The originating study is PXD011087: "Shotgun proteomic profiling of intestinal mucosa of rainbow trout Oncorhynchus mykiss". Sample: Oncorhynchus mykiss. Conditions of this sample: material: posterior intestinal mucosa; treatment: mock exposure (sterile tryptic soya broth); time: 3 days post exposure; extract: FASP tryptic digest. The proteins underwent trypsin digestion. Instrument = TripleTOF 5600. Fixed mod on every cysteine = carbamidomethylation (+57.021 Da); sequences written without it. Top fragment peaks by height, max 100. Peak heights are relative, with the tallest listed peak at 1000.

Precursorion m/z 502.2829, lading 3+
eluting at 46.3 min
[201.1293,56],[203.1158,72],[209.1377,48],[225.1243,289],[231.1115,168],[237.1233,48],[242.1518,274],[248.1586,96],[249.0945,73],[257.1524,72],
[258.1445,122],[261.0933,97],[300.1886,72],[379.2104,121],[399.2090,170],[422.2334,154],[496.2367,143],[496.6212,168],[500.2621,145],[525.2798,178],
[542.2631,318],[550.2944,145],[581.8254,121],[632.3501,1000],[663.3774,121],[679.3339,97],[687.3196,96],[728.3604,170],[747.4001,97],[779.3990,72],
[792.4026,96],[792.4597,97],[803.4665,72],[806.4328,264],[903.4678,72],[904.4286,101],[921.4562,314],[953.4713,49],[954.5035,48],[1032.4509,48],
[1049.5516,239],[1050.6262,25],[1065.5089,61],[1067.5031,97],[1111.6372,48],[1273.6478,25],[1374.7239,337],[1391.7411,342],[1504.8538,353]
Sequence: LQTLKEELQFQK
Certainty: weak
Competing matches: LQTIKEELQFQK (weak)
Leucine and isoleucine cannot be told apart here.
Peaks accounted for for the leading candidate:
* 225.1243 = b2-NH3
* 242.1518 = b2
* 258.1445 = y2-NH3
* 422.2334 = y3
* 525.2798 = y8^2
* 550.2944 = y4
* 581.8254 = y9^2
* 632.3501 = y10^2
* 663.3774 = y5
* 903.4678 = y7-H2O
* 904.4286 = y7-NH3
* 921.4562 = y7
* 1049.5516 = y8
* 1374.7239 = y11-NH3
* 1391.7411 = y11